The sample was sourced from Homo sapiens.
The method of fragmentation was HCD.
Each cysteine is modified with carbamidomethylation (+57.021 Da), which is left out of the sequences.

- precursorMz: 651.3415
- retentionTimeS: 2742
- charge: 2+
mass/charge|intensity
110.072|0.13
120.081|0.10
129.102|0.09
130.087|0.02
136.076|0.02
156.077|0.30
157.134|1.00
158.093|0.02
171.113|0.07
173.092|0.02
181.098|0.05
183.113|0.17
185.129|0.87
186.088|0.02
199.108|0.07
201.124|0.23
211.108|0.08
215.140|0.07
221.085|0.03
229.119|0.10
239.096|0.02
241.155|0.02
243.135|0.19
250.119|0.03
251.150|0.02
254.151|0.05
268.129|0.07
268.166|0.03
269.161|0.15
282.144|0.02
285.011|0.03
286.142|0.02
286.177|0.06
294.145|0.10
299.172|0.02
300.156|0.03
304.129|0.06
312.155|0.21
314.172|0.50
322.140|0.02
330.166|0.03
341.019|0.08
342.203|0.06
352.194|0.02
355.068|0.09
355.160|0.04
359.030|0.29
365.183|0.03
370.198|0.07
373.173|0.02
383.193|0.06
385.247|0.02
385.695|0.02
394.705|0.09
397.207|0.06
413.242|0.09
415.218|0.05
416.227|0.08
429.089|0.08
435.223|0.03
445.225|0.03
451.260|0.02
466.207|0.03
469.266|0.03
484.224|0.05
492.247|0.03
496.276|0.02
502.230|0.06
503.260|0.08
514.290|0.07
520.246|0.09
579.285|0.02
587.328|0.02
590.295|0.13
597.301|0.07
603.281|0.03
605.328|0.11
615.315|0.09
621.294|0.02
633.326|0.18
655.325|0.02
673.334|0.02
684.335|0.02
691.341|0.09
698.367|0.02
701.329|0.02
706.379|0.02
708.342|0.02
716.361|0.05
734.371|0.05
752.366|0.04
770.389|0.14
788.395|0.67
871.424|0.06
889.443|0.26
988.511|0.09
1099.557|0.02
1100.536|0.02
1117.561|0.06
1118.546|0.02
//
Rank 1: ALEVTPTSSFLH - 99%
PTMs: none
Elemental formula: C59H92N14O19
Monoisotopic mass: 1300.6663 Da
Error: +1.6 ppm
Explained intensity: 75%
Cleavages seen: 10 of 11
Source protein: Interferon-induced protein with tetratricopeptide repeats 5 (IFIT5, Q13325)
Residues: 275-286
Neutral mass: 1300.668 Da
Residues whose order the peaks leave open: A1-L2
Fragment ions: imm(H) at 110.072, imm(F) at 120.081, y1 at 156.077, a2 at 157.134, internal TP-CO at 171.113, internal TP-H2O at 181.098, internal VT-H2O at 183.113, b2 at 185.129, internal TP at 199.108, internal VT at 201.124, internal EV-H2O at 211.108, internal LE-CO at 215.140, internal EV at 229.119, internal LE at 243.135, y2-H2O at 251.150, internal PTS-H2O at 268.129, y2 at 269.161, internal TPT-H2O at 282.144, internal PTS at 286.142, a3 at 286.177, internal TPT at 300.156, internal SSF-H2O at 304.129, internal EVT-H2O at 312.155, b3 at 314.172, internal SSF at 322.140, internal EVT at 330.166, internal LEV at 342.203, internal PTSS at 373.173, a4 at 385.247, y7-H2O++ at 385.695, y7++ at 394.705, b4 at 413.242, y3 at 416.227, internal SSFL at 435.223, y8++ at 445.225, b5-H2O at 496.276, y4 at 503.260, b5 at 514.290, y5 at 590.295, internal PTSSFL at 633.326, y6-H2O at 673.334, y6 at 691.341, y7-H2O at 770.389, y7 at 788.395, y8-H2O at 871.424, y8 at 889.443, y9 at 988.511, y10 at 1117.561